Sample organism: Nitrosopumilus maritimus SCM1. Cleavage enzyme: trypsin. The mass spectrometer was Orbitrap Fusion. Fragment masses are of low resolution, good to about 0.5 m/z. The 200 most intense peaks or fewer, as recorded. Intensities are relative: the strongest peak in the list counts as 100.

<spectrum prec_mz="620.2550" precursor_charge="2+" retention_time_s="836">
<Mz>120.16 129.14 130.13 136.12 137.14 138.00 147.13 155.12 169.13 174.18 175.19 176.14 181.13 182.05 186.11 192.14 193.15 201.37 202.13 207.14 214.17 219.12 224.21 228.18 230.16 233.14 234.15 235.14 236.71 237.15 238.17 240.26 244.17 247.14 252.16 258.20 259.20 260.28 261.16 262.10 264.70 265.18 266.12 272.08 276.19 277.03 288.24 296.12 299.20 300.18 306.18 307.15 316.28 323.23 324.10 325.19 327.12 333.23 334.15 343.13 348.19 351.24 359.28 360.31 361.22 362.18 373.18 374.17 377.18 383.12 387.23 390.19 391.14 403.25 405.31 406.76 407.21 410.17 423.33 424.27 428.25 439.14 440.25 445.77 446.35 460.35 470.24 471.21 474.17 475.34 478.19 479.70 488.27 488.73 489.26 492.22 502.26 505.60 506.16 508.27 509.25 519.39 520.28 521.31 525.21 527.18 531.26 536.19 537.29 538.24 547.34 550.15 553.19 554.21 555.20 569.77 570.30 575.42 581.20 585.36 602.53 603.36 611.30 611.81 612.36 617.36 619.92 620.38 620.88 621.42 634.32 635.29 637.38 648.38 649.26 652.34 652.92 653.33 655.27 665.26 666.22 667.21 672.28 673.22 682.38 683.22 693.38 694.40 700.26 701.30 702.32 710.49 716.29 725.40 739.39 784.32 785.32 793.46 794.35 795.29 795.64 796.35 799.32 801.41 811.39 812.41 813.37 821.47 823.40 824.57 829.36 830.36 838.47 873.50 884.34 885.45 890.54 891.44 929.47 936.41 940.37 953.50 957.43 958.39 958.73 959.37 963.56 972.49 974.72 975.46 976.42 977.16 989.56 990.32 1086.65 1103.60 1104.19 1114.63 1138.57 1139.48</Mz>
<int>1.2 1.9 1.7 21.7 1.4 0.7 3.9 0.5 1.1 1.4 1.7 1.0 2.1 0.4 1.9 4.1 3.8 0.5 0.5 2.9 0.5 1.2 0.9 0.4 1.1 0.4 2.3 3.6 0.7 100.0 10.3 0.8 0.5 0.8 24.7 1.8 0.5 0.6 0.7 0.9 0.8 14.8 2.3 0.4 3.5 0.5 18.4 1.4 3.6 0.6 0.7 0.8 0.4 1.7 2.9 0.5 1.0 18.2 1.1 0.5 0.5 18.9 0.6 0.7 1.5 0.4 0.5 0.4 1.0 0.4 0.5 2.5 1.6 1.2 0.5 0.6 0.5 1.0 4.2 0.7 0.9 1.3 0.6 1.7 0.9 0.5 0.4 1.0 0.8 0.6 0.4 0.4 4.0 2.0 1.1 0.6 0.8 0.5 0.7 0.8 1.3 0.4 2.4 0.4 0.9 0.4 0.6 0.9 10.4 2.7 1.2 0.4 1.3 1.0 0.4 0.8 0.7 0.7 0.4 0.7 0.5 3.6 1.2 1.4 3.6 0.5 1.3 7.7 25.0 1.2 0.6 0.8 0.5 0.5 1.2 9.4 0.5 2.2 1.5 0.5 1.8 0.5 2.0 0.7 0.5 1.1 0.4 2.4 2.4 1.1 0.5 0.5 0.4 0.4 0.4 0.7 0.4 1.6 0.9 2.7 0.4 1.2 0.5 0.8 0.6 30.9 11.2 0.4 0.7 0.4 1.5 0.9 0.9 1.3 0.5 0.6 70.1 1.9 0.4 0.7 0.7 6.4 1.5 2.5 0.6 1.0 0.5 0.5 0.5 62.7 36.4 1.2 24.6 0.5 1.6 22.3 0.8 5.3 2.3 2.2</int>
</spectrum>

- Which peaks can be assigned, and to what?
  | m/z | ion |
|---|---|
| 147.13 | y1 +K |
| 276.19 | y2 +E |
| 423.33 | y3 +F |
| 537.29 | y4 +N |
| 652.34 | y5 +D |
| 812.41 | y6 +C[+57.0215] |
| 975.46 | y7 +Y |
| 488.27 | y7²⁺ |
| 1138.57 | y8 +Y |
| 265.18 | b2 +TY |
| 520.28 | y4-NH3 |
| 795.29 | y6-NH3 |
| 958.39 | y7-NH3 |
| 237.15 | a2 |
| 136.12 | immonium Y |
| 424.27 | y3 M+1 |
| 521.31 | y4-NH3 M+1 |
| 538.24 | y4 M+1 |
| 813.37 | y6 M+1 |
| 976.42 | y7 M+1 |

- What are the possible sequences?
  TYYC[+57.0215]DNFEK (99%)

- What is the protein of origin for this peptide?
  Fructose-bisphosphate aldolase (Nmar_1078, A9A4J6), residues 174 to 182.

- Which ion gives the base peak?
  That's a2 at m/z 237.15, in other words the first 2 residues (TY), charge 1+, minus CO.